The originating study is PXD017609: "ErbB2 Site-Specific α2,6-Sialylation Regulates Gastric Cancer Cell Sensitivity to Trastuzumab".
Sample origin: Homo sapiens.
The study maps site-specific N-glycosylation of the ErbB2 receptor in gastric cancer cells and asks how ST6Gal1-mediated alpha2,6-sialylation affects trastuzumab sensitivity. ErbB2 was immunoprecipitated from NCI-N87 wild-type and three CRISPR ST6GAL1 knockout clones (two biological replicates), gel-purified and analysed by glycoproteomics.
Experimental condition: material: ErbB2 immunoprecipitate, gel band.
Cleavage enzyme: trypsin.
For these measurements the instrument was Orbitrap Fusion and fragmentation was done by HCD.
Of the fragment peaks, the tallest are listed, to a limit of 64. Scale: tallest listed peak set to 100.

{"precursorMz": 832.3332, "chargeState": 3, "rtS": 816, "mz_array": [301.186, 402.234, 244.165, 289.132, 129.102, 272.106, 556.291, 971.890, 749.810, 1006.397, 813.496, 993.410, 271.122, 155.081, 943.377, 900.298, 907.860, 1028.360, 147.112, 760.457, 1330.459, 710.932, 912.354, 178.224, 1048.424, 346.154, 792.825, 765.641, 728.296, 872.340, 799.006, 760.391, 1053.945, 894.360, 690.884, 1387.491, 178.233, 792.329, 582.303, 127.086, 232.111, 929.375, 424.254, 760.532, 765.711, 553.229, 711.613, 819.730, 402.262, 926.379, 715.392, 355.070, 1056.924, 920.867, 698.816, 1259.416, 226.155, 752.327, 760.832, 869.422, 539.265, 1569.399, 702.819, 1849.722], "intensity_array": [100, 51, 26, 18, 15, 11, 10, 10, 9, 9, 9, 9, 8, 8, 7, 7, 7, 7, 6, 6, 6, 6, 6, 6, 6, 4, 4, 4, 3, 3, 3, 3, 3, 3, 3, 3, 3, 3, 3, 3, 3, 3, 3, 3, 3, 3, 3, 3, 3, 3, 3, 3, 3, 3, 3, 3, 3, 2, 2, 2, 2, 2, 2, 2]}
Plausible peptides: {"C[Carbamidomethyl]KGPLPTDC[Carbamidomethyl]C[Carbamidomethyl]HEQC[Carbamidomethyl]AAGC[Trioxidation]TGPK": "very likely"}
Calculated mass: 2493.9804 Da
Error: -1.0 ppm
Share of listed intensity explained: 67%
Bond coverage: 14 of 21
Order not shown by the fragments: C1-K2, P4-L5, P6-D8, C9-E12
Fragment annotation: 127.086 is int(GP-CO); 129.102 is y(1)-H2O; 147.112 is y(1); 155.081 is int(GP); 226.155 is y(2)-H2O; 244.165 is y(2); 271.122 is b(2)-H2O; 272.106 is b(2)-NH3; 289.132 is b(2); 301.186 is y(3); 346.154 is b(3); 402.234 is y(4); 539.265 is b(5)-NH3; 553.229 is y(5); 556.291 is b(5); 728.296 is b(12)++; 752.327 is y(8); 792.329 is b(13)++; 792.825 is b(13)++ M+1; 869.422 is b(8); 872.340 is b(14)++; 907.860 is b(15)++; 912.354 is y(9); 943.377 is b(16)++; 971.890 is b(17)++